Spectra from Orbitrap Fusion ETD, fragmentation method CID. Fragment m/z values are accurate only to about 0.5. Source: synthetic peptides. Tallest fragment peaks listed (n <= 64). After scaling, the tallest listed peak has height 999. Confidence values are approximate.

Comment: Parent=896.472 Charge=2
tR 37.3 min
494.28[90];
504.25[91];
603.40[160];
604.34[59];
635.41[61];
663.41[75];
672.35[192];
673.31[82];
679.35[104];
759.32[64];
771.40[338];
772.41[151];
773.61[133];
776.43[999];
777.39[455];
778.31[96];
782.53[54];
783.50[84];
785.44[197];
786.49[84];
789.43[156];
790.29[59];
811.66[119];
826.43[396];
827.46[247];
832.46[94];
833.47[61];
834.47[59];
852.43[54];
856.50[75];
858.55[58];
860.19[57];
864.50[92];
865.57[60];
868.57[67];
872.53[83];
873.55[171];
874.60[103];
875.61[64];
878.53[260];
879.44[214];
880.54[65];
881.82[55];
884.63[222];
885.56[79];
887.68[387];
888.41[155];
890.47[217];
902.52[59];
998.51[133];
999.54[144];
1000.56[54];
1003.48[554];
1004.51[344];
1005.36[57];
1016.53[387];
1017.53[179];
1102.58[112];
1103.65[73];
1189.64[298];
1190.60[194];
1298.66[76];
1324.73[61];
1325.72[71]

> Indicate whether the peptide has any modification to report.
Yes. Modification list: oxidation on M14.

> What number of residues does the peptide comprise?
16 residues.

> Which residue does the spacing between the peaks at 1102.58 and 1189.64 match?
The distance between the peaks is 87.06, which fits the residue mass of serine (S), 87.03.

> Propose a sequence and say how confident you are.
VFQEVSVLNPGQSM(+15.99)IK
Chance of being right: 99%

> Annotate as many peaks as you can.
494.28 (y4), 679.35 (y6), 776.43 (y7), 890.47 (y8), 1003.48 (y9), 1102.58 (y10), 1189.64 (y11), 504.25 (b4), 603.40 (b5), 789.43 (b7), 902.52 (b8), 1016.53 (b9), 1298.66 (b12), 759.32 (y7-NH3), 672.35 (b6-H2O), 771.40 (b7-H2O), 998.51 (b9-H2O), 999.54 (b9-NH3), 887.68 (precursor-H2O^2), 777.39 (y7 isotope), 790.29 (b7 isotope), 1000.56 (b9-NH3 isotope), 1004.51 (y9 isotope), 1017.53 (b9 isotope), 1103.65 (y10 isotope), 1190.60 (y11 isotope)

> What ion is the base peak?
The ion y7 gives the peak at m/z 776.43; it corresponds to the last 7 residues (PGQSMIK), charge 1+.